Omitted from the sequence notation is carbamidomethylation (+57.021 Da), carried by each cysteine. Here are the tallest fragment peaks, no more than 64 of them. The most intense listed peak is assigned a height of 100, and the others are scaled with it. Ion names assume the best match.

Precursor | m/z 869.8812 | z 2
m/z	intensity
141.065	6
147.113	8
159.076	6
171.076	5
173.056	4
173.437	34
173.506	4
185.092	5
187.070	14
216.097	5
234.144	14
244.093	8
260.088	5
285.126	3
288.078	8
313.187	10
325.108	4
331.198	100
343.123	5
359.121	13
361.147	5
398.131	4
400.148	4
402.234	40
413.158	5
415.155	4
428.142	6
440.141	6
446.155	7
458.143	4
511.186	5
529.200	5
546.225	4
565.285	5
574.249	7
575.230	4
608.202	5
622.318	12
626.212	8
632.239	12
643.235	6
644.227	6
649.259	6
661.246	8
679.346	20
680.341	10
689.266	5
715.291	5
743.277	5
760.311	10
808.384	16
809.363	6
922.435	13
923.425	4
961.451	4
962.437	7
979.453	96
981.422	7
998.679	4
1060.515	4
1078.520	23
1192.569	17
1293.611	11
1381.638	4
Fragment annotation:
ion	m/z
y1 +K	147.113
y2 +S	234.144
y3 +P	331.198
y4 +A	402.234
y6 +GY	622.318
y7 +G	679.346
y8 +E	808.384
y9 +N	922.435
y10 +G	979.453
y11 +V	1078.520
y12 +N	1192.569
y13 +T	1293.611
b2 +AN[Deamidated]	187.070
b3 +G	244.093
b4 +D	359.121
b5 +S	446.155
b7 +TN	661.246
b8 +V	760.311
y3-H2O	313.187
y10-H2O	961.451
y10-NH3	962.437
y11-H2O	1060.515
b5-H2O	428.142
b7-H2O	643.235
b7-NH3	644.227
b8-NH3	743.277
a2	159.076
a3	216.097
internal N[Deamidated]G	173.056
internal PS	185.092
internal GDS	260.088
Peptide call: AN[Deamidated]GDSTNVGNEGGYAPSK (0.98)
Chemical formula: C70H107N21O31; Theoretical neutral mass: 1737.7442 Da; Precursor mass error: +2.1 ppm; Matched intensity: 71%; Precursor neutral mass: 1737.748 Da; Order taken from the database: A1-N2, G13-Y14

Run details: Organism(s): Fusobacterium nucleatum subsp. nucleatum ATCC 23726. Conditions of this sample: strain: ATCC 23726. Peptides were produced with trypsin as the protease. MS/MS on Orbitrap Fusion, fragmentation by HCD.